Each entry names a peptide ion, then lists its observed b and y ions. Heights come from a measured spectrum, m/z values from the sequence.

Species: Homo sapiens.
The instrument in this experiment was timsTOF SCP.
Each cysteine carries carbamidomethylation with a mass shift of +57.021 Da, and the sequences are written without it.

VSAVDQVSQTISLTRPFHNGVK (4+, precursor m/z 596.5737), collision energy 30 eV
258.14 ... 485 (b(3)+), 303.20 ... 582 (y(3)+)
357.21 ... 863 (b(4)+), 472.24 ... 427 (b(5)+)
528.29 ... 999 (y(9)++), 554.30 ... 87 (y(5)+)
584.83 ... 582 (y(10)++), 600.30 ... 359 (b(6)+)
628.35 ... 640 (y(11)++), 684.89 ... 223 (y(12)++)
699.37 ... 456 (b(7)+), 735.41 ... 844 (y(13)++)
786.40 ... 330 (b(8)+), 798.43 ... 223 (y(7)+)
799.44 ... 310 (y(14)++), 842.96 ... 815 (y(15)++)
892.49 ... 504 (y(16)++), 914.46 ... 475 (b(9)+)
1055.57 ... 107 (y(9)+), 1168.66 ... 330 (y(10)+)

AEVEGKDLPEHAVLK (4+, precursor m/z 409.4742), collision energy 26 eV
201.09 ... 672 (b(2)+), 284.18 ... 999 (y(5)++)
359.27 ... 719 (y(3)+), 430.30 ... 588 (y(4)+)
511.29 ... 290 (y(9)++), 567.36 ... 570 (y(5)+)
696.40 ... 224 (y(6)+), 793.46 ... 280 (y(7)+)
842.43 ... 318 (b(8)+), 906.54 ... 625 (y(8)+)

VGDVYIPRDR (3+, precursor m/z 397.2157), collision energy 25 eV
272.12 ... 274 (b(3)+), 272.15 ... 363 (y(4)++)
410.23 ... 705 (y(6)++), 446.25 ... 335 (y(3)+)
459.76 ... 691 (y(7)++), 508.26 ... 383 (b(9)++)
517.27 ... 240 (y(8)++), 534.26 ... 390 (b(5)+)
543.30 ... 315 (y(4)+), 545.79 ... 999 (y(9)++)
647.34 ... 637 (b(6)+), 819.45 ... 308 (y(6)+)
918.52 ... 62 (y(7)+)

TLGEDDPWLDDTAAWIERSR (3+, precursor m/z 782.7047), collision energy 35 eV
215.14 ... 639 (b(2)+), 262.15 ... 421 (y(2)+)
272.16 ... 563 (b(3)+), 401.20 ... 421 (b(4)+)
418.25 ... 751 (y(3)+), 516.23 ... 338 (b(5)+)
545.29 ... 579 (y(9)++), 602.81 ... 548 (y(10)++)
631.26 ... 488 (b(6)+), 660.32 ... 999 (y(11)++)
660.38 ... 360 (y(5)+), 716.86 ... 428 (y(12)++)
809.90 ... 533 (y(13)++), 846.46 ... 75 (y(6)+)
858.43 ... 676 (y(14)++), 915.94 ... 323 (y(15)++)
917.50 ... 466 (y(7)+), 973.46 ... 736 (y(16)++)
1037.98 ... 270 (y(17)++), 1066.49 ... 443 (y(18)++)
1204.61 ... 165 (y(10)+)

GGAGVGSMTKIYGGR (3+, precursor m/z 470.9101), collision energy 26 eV
243.11 ... 443 (b(4)+), 289.16 ... 267 (y(3)+)
342.18 ... 331 (b(5)+), 397.73 ... 591 (y(7)++)
452.23 ... 415 (y(4)+), 463.25 ... 464 (y(8)++)
506.77 ... 682 (y(9)++), 535.28 ... 999 (y(10)++)
565.31 ... 464 (y(5)+), 584.81 ... 471 (y(11)++)
613.32 ... 900 (y(12)++), 648.84 ... 359 (y(13)++)
693.40 ... 338 (y(6)+), 794.45 ... 197 (y(7)+)
925.49 ... 450 (y(8)+), 1012.52 ... 352 (y(9)+)
1069.55 ... 176 (y(10)+)

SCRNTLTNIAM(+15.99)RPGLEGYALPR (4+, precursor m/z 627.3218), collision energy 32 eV
272.17 ... 434 (y(2)+), 366.68 ... 387 (b(6)++)
385.26 ... 529 (y(3)+), 404.17 ... 274 (b(3)+)
417.20 ... 999 (b(7)++), 456.29 ... 630 (y(4)+)
474.22 ... 309 (b(8)++), 518.21 ... 351 (b(4)+)
530.76 ... 494 (b(9)++), 614.84 ... 274 (y(11)++)
619.26 ... 113 (b(5)+), 619.36 ... 333 (y(5)+)
676.38 ... 363 (y(6)+), 688.36 ... 529 (y(12)++)
723.88 ... 476 (y(13)++), 732.35 ... 351 (b(6)+)
780.42 ... 767 (y(14)++), 805.42 ... 54 (y(7)+)
833.39 ... 303 (b(7)+), 837.44 ... 375 (y(15)++)
887.97 ... 297 (y(16)++), 915.95 ... 452 (b(16)++)
944.46 ... 309 (b(17)++), 947.44 ... 262 (b(8)+)
975.53 ... 220 (y(9)+), 1072.58 ... 54 (y(10)+)